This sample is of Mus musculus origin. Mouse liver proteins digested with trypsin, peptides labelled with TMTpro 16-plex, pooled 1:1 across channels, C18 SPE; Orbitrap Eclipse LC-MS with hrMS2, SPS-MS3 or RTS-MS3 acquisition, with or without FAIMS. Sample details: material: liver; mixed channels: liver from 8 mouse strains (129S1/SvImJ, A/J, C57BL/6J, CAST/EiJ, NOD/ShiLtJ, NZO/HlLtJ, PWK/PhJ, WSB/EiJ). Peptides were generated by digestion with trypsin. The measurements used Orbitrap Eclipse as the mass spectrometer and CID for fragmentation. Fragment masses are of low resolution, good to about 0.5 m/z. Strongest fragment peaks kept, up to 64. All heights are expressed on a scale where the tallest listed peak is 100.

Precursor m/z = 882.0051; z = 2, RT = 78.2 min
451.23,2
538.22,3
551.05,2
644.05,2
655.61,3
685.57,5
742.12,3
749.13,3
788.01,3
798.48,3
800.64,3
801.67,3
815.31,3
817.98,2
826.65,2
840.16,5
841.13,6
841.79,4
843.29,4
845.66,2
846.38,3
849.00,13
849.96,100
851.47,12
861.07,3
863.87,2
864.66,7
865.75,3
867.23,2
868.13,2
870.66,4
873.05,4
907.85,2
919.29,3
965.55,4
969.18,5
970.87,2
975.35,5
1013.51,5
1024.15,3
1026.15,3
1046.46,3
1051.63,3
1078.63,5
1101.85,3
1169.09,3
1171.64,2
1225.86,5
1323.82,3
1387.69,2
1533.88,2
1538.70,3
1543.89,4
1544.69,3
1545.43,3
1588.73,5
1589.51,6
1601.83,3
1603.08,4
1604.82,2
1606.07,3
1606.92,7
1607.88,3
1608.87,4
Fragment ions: 685.57 is y3 +FSK[+304.2071] | 798.48 is y4 +I | 1387.69 is y10 | 965.55 is b7 | 1078.63 is b8 +I | 1225.86 is b9 +F
Hits:
1. [+304.2071]-ATNGM[+15.9949]GIIFSK[+304.2071] (0.90)
Calculated mass: 1761.9944 Da; Protein: Cytochrome P450 2C50 (Cyp2c50, Q91X77); Residues: 106-116; Neutral mass: 1761.996 Da